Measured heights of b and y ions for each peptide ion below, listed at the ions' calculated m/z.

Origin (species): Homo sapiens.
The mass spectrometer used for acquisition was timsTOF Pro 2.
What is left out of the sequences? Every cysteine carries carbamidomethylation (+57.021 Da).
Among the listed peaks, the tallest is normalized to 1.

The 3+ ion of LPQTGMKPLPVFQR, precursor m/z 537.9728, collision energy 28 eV
646.3671:1.000 "y5"
427.2336:0.625 "b8++"
759.4512:0.542 "y6"
549.3143:0.333 "y4"
637.3579:0.306 "y11++"
450.2459:0.167 "y3"

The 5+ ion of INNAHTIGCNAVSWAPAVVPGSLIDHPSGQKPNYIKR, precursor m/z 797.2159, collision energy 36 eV
1103.1106:1.000 "y20++"
764.4050:0.716 "b7"
1004.0422:0.704 "y18++"
651.3209:0.629 "b6"
1222.6741:0.629 "y23++"
644.3621:0.444 "y11++"
826.9470:0.346 "y14++"
416.2980:0.296 "y3"
583.7722:0.247 "b11++"
1187.1555:0.161 "y22++"
927.0051:0.148 "y16++"
1287.7168:0.136 "y11"
1138.6292:0.123 "y21++"
1166.5371:0.123 "b11"

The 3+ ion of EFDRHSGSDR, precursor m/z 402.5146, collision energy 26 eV
521.2314:1.000 "y5"
538.7470:0.753 "y9++"
434.1994:0.718 "y4"
548.2463:0.670 "b4"
407.6994:0.518 "y7++"
329.6488:0.494 "y6++"
465.2128:0.471 "y8++"
377.1779:0.447 "y3"
658.2903:0.141 "y6"
685.3052:0.118 "b5"

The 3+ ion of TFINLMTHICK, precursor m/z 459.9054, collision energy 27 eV
508.7544:1.000 "y8++"
789.3746:0.833 "y6"
307.1435:0.742 "y2"
1016.5016:0.348 "y8"
557.2864:0.333 "y4"
395.1909:0.318 "y6++"
420.2275:0.318 "y3"
658.3341:0.318 "y5"
589.3344:0.197 "b5"
902.4587:0.167 "y7"

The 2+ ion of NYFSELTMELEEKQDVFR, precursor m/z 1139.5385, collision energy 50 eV
425.1819:1.000 "b3"
1050.5215:0.819 "y8"
1163.6055:0.489 "y9"
855.3883:0.447 "b7"
536.2827:0.277 "y4"
641.2566:0.245 "b5"
792.4363:0.245 "y6"
278.1135:0.213 "b2"
1524.7363:0.117 "y12"
1637.8203:0.106 "y13"

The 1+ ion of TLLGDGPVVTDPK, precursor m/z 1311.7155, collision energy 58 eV
1068.5571:1.000 "b11"
557.2930:0.620 "b6"
927.4782:0.488 "y9"
812.4512:0.434 "y8"
460.2402:0.372 "y4"
953.5302:0.364 "b10"
852.4825:0.248 "b9"
753.4141:0.209 "b8"
1097.5837:0.202 "y11"
559.3086:0.163 "y5"
984.4996:0.085 "y10"

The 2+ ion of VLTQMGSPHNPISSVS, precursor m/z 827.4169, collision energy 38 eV
937.4738:1.000 "y9"
814.4128:0.951 "b8"
1065.5146:0.853 "b10"
589.3192:0.803 "y6"
573.3065:0.771 "b5"
379.1823:0.754 "y4"
1441.6740:0.738 "y14"
703.3621:0.721 "y7"
492.2664:0.705 "y5"
1024.5057:0.705 "y10"
1081.5272:0.705 "y11"
717.3600:0.656 "b7"
1340.6263:0.426 "y13"
1212.5677:0.410 "y12"
630.3279:0.377 "b6"
1275.6514:0.377 "b12"
840.4210:0.213 "y8"
442.2660:0.197 "b4"

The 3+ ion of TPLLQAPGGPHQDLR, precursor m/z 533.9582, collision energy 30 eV
403.2299:1.000 "y3"
312.1918:0.870 "b3"
488.7516:0.717 "y9++"
976.4959:0.663 "y9"
531.2885:0.543 "y4"
588.2994:0.489 "y11++"
879.4431:0.478 "y8"
288.2030:0.424 "y2"
411.7145:0.402 "y7++"
765.4002:0.391 "y6"
524.2701:0.337 "y10++"
425.2758:0.293 "b4"
1047.5330:0.293 "y10"
553.3344:0.261 "b5"
644.8415:0.261 "y12++"
668.3475:0.130 "y5"
822.4217:0.120 "y7"